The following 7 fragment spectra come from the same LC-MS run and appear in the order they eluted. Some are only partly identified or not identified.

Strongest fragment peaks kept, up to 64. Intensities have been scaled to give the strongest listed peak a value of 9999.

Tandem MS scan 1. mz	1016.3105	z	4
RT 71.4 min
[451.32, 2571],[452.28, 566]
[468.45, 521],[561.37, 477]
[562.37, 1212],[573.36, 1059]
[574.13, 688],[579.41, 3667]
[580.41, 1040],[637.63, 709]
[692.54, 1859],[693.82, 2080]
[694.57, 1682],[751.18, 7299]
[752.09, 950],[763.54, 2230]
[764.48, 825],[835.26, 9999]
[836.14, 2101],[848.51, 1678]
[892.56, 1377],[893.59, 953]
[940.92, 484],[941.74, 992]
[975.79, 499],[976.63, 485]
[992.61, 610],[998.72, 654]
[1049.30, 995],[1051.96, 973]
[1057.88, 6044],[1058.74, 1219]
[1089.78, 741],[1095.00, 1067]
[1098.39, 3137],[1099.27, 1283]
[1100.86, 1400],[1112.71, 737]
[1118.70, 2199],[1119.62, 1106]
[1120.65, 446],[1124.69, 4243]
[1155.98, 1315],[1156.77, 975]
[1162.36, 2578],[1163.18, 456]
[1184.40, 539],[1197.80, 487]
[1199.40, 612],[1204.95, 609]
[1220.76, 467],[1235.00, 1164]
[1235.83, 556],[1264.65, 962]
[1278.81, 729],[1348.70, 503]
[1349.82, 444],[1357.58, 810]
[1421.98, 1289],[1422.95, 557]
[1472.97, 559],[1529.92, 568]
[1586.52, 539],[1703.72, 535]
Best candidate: [TMTpro]-K[TMTpro]PTPIQLNPAPDGSAVN[Deamidated]GTSSAETNLEALQK[TMTpro]
Confidence: uncertain
Also possible: [TMTpro]-K[TMTpro]PTPIQLN[Deamidated]PAPDGSAVNGTSSAETNLEALQK[TMTpro] - outside chance
Identified fragments under the best match:
b10(2+)	835.26
b8(2+)	751.18
y2	579.41
b16(2+)	1098.39
y1	451.32
y4	763.54
b7(2+)	693.82
y3	692.54
y13(2+)	848.51
y5	892.56
b17(2+)	1155.98
b23(2+)	1421.98
y2-17	562.37
b19(2+)	1235.00
b5(2+)	573.36
y2+i	580.41
y5+i	893.59
y4+i	764.48
b22(2+)	1357.58
b6(2+)	637.63
y1+i	452.28
a8	1472.97
b18(2+)	1184.40
b3(2+)	468.45
y21(2+)	1197.80
y2-18	561.37
y8	1220.76

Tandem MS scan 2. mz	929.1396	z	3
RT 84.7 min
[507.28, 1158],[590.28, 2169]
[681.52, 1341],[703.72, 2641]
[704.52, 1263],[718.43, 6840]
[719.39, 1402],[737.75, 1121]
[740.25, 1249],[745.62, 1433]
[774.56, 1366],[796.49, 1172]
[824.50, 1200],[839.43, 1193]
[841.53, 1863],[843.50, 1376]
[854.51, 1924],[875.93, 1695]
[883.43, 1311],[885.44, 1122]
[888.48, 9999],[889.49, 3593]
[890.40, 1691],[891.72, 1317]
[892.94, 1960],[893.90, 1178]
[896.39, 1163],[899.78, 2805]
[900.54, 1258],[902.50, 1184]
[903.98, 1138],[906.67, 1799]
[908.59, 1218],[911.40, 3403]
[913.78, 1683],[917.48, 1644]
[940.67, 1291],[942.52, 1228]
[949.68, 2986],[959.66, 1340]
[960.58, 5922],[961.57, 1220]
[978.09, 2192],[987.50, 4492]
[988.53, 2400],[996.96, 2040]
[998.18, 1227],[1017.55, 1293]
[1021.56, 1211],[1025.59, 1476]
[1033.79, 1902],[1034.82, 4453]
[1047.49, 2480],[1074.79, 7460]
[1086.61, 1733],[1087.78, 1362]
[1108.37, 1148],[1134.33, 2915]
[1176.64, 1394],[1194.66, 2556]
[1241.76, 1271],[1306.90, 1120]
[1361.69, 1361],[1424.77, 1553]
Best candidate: [TMTpro]-LLGDASVSFTEN[Deamidated]C[Carbamidomethyl]VVGIQANTER
Confidence: probable
Identified fragments:
y8	888.48
y6	718.43
b7	960.58
y9	987.50
b17(2+)	1034.82
y8+i	889.49
b15(2+)	949.68
b19(2+)	1134.33
b9	1194.66
y9+i	988.53
b16(2+)	978.09
y5	590.28
b13-18(2+)	841.53
y10	1086.61
y16(2+)	913.78
b11	1424.77
b17-18(2+)	1025.59
y6+i	719.39
b9-18	1176.64
b6-18	843.50
b5	774.56
y10+i	1087.78
y12	1361.69
y12(2+)	681.52
b15-18(2+)	940.67
b21(2+)	1241.76
b7-18	942.52
b7+i	961.57
y14(2+)	796.49

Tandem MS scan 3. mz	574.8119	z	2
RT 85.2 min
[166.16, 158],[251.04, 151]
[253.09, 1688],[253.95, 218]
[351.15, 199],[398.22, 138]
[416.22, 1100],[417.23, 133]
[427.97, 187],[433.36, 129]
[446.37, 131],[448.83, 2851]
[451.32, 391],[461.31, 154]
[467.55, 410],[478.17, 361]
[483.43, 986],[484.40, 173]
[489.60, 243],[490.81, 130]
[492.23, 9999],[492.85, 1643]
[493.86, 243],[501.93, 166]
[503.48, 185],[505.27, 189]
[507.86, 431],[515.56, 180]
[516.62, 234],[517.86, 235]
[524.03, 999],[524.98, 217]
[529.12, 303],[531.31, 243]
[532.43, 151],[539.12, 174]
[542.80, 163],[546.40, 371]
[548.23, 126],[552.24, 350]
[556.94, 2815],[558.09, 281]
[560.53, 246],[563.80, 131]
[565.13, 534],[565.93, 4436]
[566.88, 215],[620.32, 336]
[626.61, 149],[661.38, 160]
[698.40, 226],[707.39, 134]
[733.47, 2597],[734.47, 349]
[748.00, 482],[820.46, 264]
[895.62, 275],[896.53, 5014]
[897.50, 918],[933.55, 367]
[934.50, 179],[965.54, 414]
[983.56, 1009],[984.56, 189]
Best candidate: [TMTpro]-SLDIYSF
Confidence: secure
Identified fragments:
b5	896.53
prec-18(2+)	565.93
b4	733.47
y2	253.09
y3	416.22
b6	983.56
b5+i	897.50
b6-18	965.54
b4+i	734.47
b3	620.32
b6+i	984.56
y3+i	417.23

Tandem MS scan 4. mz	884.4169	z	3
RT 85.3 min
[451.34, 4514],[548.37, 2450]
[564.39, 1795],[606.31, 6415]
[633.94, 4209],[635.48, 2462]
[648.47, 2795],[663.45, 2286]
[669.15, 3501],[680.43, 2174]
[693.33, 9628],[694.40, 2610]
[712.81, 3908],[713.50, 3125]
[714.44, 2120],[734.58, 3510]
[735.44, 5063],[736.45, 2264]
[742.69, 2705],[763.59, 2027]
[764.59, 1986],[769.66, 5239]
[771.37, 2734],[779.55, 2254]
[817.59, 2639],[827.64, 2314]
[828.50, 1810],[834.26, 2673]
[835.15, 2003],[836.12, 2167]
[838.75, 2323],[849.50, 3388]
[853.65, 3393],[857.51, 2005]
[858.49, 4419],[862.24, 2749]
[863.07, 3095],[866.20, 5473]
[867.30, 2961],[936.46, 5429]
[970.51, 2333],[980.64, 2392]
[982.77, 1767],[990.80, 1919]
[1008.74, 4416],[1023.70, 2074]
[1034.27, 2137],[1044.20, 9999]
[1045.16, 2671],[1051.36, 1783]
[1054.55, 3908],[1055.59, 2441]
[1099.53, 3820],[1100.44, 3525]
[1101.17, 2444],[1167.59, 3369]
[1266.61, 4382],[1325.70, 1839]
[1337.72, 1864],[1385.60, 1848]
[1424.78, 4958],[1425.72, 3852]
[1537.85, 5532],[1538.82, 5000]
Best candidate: [TMTpro]-LTESPC[Trioxidation]ALVASQYGWSGNMER
Confidence: probable
Identified fragments:
y6	693.33
y5	606.31
y8	936.46
b4	735.44
b11	1424.78
b13(2+)	858.49
b9	1266.61
b11(2+)	712.81
b7	1054.55
b11+i	1425.72
y9	1099.53
b10(2+)	669.15
b13-18(2+)	849.50
b8	1167.59
b3	648.47
y13(2+)	742.69
y6+i	694.40
b7+i	1055.59
b4+i	736.45
b16(2+)	1023.70
b10	1337.72
y12	1385.60

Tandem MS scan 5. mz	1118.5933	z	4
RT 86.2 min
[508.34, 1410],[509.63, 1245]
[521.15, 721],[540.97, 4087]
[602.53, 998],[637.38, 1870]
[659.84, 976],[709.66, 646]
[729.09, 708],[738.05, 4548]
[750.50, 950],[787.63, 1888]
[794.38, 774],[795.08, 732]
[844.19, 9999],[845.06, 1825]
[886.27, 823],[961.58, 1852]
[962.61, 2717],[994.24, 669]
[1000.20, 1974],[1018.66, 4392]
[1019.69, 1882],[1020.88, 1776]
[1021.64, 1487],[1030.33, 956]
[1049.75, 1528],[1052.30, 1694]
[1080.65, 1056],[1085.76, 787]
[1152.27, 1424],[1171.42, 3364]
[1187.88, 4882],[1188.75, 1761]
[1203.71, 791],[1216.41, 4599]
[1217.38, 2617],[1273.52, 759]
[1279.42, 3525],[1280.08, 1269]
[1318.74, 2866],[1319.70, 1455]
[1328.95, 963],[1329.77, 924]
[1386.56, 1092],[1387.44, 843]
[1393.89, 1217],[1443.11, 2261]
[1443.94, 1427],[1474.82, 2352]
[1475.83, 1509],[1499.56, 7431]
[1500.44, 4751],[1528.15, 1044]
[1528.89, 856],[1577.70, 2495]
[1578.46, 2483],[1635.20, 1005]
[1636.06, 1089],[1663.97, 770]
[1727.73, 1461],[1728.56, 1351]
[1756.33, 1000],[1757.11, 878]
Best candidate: [TMTpro]-EDK[TMTpro]VPGPLEIPSGMEDAGPGADIIGVN[Deamidated]GQGPNLEGK[TMTpro]
Confidence: probable
Identified fragments:
b10(2+)	844.19
b24(2+)	1499.56
b17(2+)	1187.88
b18(2+)	1216.41
y12(2+)	738.05
y7	1018.66
b4(2+)	540.97
y10	1318.74
b26(2+)	1577.70
y12	1474.82
b23(2+)	1443.11
b9(2+)	787.63
y7+i	1019.69
y3	637.38
y6	961.58
y19(2+)	1049.75
y12+i	1475.83
b29(2+)	1727.73
y10+i	1319.70
b16(2+)	1152.27
y2	508.34
b22(2+)	1386.56
b4	1080.65
b25(2+)	1528.15
b27(2+)	1635.20
b30(2+)	1756.33
y9(2+)	602.53
y10(2+)	659.84
b21(2+)	1328.95
b14(2+)	1030.33
y4	750.50
y9	1203.71
y13(2+)	794.38
y12-18(2+)	729.09
y11(2+)	709.66

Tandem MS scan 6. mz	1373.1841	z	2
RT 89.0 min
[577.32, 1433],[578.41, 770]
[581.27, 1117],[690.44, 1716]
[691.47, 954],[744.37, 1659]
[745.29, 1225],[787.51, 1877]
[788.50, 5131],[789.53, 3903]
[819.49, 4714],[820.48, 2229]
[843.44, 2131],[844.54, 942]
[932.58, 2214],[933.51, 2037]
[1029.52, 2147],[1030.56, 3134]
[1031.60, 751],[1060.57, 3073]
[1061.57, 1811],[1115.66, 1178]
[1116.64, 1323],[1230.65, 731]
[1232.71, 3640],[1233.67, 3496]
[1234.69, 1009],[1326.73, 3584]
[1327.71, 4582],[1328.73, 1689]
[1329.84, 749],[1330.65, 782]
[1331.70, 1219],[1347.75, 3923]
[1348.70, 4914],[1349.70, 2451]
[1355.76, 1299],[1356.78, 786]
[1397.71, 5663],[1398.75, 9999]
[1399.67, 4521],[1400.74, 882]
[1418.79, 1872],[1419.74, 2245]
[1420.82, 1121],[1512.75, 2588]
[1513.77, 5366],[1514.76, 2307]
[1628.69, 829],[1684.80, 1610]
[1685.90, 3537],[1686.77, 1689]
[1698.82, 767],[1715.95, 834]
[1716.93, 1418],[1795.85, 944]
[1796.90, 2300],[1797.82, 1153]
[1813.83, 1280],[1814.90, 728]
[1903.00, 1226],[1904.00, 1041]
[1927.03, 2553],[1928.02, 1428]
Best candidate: [TMTpro]-GNTIEIQ[Deamidated]GDDAPSLWVYGFSDR
Confidence: uncertain
Also possible: [TMTpro]-GNTIEIQGDDAPSLWVYGFSDR selected as M+1 - outside chance
Identified fragments under the best match:
y12	1397.71
b10	1348.70
b5	819.49
y11	1326.73
y13	1512.75
y17	1927.03
b10+i	1349.70
y16-17	1796.90
b11	1419.74
b5+i	820.48
b6	932.58
y8	1029.52
y7	843.44
b7	1061.57
b4	690.44
y6	744.37
y15	1684.80
b3	577.32
y17+i	1928.02
b14	1716.93
y16	1813.83
b15	1903.00
b10-17	1331.70
y16-17+i	1797.82
b11+i	1420.82
y5	581.27
b15+i	1904.00
b4+i	691.47
y16-18	1795.85
y7+i	844.54
b10-18	1330.65
b14-18	1698.82
y16+i	1814.90

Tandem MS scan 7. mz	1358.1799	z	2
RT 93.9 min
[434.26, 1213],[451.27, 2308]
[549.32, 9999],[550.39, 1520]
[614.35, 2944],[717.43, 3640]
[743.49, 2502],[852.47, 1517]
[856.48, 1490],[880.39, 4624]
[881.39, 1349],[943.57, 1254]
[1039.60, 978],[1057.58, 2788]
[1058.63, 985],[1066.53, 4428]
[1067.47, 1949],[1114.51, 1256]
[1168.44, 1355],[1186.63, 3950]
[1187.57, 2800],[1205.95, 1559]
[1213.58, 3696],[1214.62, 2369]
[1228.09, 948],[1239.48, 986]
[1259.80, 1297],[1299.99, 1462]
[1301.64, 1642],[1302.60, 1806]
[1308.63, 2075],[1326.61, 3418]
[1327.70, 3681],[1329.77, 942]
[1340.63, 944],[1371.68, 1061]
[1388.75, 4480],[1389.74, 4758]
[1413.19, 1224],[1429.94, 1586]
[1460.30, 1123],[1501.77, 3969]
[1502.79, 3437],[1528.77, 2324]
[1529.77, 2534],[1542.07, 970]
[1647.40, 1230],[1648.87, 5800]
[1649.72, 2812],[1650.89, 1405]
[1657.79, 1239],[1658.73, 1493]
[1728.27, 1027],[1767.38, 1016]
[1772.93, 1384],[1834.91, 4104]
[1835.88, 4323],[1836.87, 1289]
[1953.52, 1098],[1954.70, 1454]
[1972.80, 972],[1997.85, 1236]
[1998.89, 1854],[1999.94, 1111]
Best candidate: [TMTpro]-EDPAYWFLSDENSLEYK[TMTpro] selected as M+1
Confidence: secure
Identified fragments:
b2	549.32
y11	1648.87
y9+i	1389.74
b5	880.39
y9	1388.75
b6	1066.53
y12+i	1835.88
y12	1834.91
y10	1501.77
y7	1186.63
b7	1213.58
b4	717.43
y10+i	1502.79
b8	1326.61
y2	614.35
y11+i	1649.72
y7+i	1187.57
y6	1057.58
b10+i	1529.77
y3	743.49
b7+i	1214.62
b10	1528.77
y1	451.27
b8-18	1308.63
b6+i	1067.47
y13+i	1998.89
y8	1301.64
b2+i	550.39
a5	852.47
b11+i	1658.73
y4	856.48
b5+i	881.39
y5	943.57
b11	1657.79
y13	1997.85
b1	434.26
y9-17	1371.68
y6+i	1058.63
y6-18	1039.60

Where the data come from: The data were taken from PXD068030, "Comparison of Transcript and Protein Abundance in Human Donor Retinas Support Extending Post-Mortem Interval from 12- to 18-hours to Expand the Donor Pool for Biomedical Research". Sample organism: Homo sapiens. The sample: material: retina (macular punch inferior to fovea); mixed in multiplex: post-mortem interval 12 h and 18 h, 7 donors; fraction: high pH fraction 24% acetonitrile. The proteins were cleaved with trypsin. Which instrument and fragmentation? Orbitrap Eclipse and CID. Expect fragment mass errors of up to 0.5 m/z.